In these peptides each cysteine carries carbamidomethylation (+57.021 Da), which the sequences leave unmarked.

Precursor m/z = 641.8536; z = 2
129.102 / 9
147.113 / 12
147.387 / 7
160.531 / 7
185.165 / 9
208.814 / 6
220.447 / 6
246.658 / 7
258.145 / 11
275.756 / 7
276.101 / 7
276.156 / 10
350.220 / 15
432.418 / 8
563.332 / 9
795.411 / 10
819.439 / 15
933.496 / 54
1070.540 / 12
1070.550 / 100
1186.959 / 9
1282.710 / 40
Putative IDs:
1) VIHNVTTIEEK (0.99)
Mods: none
Molecular formula: C56H95N15O19
Calculated mass: 1281.6929 Da
Cleavages seen: 6 of 10
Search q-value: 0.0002
Measured neutral mass: 1281.693 Da
Stretches of unproven order: V1-I2, T6-E9
Interpreted peaks: 129.10 (y1-H2O); 147.11 (y1); 185.17 (a2); 258.15 (y2-H2O); 276.16 (y2); 350.22 (b3); 563.33 (b5); 819.44 (y7); 933.50 (y8); 1070.55 (y9); 1282.71 (prec)

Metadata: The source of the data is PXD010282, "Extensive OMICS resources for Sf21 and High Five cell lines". Species in the dataset: Spodoptera frugiperda and Trichoplusia ni. Sample details: strain: High Five; material: cells; extract: tryptic peptides, high pH reversed-phase prefractionated; method: MaxQuant Andromeda peak list, HCD FTMS. Proteins were digested with trypsin. These are deconvoluted peaks, so an ion of higher charge, the precursor included, can appear at its 1+ m/z.